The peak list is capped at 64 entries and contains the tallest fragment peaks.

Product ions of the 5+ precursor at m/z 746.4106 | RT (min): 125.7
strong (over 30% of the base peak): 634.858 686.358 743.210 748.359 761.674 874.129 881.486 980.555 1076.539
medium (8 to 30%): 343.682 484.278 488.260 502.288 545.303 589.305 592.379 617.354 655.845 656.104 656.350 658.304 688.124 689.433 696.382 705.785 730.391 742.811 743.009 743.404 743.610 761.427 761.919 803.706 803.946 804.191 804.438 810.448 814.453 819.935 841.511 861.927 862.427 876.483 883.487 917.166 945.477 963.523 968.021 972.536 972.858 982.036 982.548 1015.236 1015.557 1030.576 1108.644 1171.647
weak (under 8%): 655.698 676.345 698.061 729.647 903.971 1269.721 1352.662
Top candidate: FGSPKPPVAVKPSSEEKPDKEPKPPFLKPTGAGQR
How sure: fairly high
PTMs: none
Formula: C170H271N45O49
Monoisotopic mass: 3727.0097 Da
Precursor error: +1.8 ppm
Explained intensity: 47%
Backbone bonds with an ion: 11 of 34
Source protein: FYN-binding protein 1 (FYB1, O15117)
Protein positions: 57-91
Observed mass: 3727.017 Da
Order not fixed by the main ion series: F1-V8, P12-K17, P18-K23, P25-L27, G31-R35
Peaks accounted for: [(488.260, "y5"), (589.305, "y6"), (686.358, "y7"), (343.682, "y7++"), (814.453, "y8"), (1171.647, "y11"), (634.858, "y12++"), (982.036, "y18++"), (874.129, "y24+++"), (810.448, "b8"), (881.486, "b9"), (980.555, "b10"), (1108.644, "b11"), (963.523, "b10-NH3"), (742.811, "p-H2O^5"), (743.009, "p-NH3^5"), (592.379, "int. PPVAVK"), (658.304, "int. PSSEEK"), (743.210, "p-NH3^5 isotope"), (743.404, "p-NH3^5 2nd isotope"), (743.610, "p-NH3^5 3rd isotope")]

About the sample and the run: The sample was sourced from Homo sapiens. Recorded for this sample: material: peripheral blood mononuclear cell nuclear extract; treatment: none (nuclear proteome); extract: nuclear extract, FASP digest; method: label-free, SAX fractionation; fraction: SAX pH 11. Enzymatic digestion was performed using trypsin. Fragmentation type: HCD.